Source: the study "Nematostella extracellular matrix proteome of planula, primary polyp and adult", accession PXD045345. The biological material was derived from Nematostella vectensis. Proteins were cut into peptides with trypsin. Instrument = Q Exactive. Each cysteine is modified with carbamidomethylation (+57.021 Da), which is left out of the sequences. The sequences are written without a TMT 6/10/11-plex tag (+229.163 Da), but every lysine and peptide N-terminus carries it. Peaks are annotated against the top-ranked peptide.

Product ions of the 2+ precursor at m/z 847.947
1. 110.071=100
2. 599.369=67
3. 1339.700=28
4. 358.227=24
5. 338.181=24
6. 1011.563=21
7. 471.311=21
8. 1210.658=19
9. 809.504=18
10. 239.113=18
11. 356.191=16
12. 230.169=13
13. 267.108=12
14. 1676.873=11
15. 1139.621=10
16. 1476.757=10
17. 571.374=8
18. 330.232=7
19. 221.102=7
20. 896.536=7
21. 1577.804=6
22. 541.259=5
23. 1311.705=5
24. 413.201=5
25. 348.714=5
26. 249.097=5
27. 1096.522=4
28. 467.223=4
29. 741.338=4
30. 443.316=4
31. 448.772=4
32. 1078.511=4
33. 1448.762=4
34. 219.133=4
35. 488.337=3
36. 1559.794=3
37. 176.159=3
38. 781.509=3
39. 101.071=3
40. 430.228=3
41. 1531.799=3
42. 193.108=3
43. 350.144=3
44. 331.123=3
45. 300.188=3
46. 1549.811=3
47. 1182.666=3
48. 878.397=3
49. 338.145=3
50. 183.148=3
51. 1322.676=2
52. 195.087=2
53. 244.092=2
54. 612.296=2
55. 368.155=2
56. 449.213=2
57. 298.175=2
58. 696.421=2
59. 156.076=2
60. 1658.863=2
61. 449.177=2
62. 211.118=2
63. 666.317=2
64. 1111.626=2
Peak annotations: 101.07 -> imm Q | 110.07 -> imm H | 211.12 -> HT-CO internal | 219.13 -> y2 | 221.10 -> HT-H2O internal | 230.17 -> cleaved tag | 239.11 -> HT internal | 244.09 -> DQ internal | 249.10 -> EH-H2O internal | 267.11 -> EH internal | 298.18 -> PLS internal | 330.23 -> a1 | 331.12 -> SDQ internal | 338.15 -> AEH internal | 338.18 -> y3-H2O | 350.14 -> EHT-H2O internal | 356.19 -> y3 | 358.23 -> b1 | 368.16 -> EHT internal | 413.20 -> PLSD internal | 443.32 -> a2 | 467.22 -> y4-H2O | 471.31 -> b2 | 541.26 -> PLSDQ internal | 571.37 -> a3 | 599.37 -> b3 | 612.30 -> PLSDQA internal | 666.32 -> y6-H2O | 696.42 -> b4 | 781.51 -> a5 | 809.50 -> b5 | 896.54 -> b6 | 1011.56 -> b7 | 1078.51 -> y10-H2O | 1096.52 -> y10 | 1111.63 -> a8 | 1139.62 -> b8 | 1182.67 -> a9 | 1210.66 -> b9 | 1311.71 -> a10 | 1322.68 -> b10-NH3 | 1339.70 -> b10 | 1448.76 -> a11 | 1476.76 -> b11 | 1549.81 -> a12 | 1559.79 -> b12-H2O | 1577.80 -> b12
Call: QLQPLSDQAEHTV
Probability correct: 0.99
Modified residues: only the fixed ones; Intensity explained: 90%; Backbone bonds with an ion: 12 of 12; Source protein: Uncharacterized protein (NEMVEDRAFT_v1g224137, A7T9D9); Residues: 95-107; Species: Nematostella vectensis; Neutral mass: 1693.879 Da; Residues whose order the peaks leave open: none